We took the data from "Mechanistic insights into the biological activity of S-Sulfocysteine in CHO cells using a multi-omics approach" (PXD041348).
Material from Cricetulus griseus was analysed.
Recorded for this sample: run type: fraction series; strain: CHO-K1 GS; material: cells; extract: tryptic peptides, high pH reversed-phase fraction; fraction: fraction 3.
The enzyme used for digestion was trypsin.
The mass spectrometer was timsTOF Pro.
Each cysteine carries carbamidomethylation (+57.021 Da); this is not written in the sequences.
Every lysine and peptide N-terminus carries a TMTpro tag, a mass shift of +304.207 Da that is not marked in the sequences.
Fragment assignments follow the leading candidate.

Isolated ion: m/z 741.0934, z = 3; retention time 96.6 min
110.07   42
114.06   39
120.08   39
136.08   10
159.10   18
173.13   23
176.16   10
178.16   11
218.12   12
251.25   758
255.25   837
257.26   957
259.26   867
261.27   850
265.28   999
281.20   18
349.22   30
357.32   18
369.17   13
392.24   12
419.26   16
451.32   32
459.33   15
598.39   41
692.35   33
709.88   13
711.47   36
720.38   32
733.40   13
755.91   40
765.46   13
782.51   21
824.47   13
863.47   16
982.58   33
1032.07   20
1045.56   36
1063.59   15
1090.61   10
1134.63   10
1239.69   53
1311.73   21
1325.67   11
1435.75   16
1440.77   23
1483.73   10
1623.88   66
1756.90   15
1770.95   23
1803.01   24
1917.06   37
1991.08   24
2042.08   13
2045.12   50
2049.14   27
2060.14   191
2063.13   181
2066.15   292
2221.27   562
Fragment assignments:
ion	m/z
immonium F	120.08
b1	419.26
y1	451.32
y2	598.39
b4	692.35
y3	711.47
b8++	720.38
b9++	755.91
y8++	765.46
y4	782.51
y6	982.58
b6	1239.69
b10	1623.88
b11	1770.95
y11	1803.01
precursor	2221.27
Peptide: NGTDKDAEALFK (0.90)
Modifications: only the fixed ones; Formula: C80[13C]21H164N18[15N]6O30; Precursor mass error: +0.5 ppm; Matched intensity: 14%; Bonds covered: 7 of 11; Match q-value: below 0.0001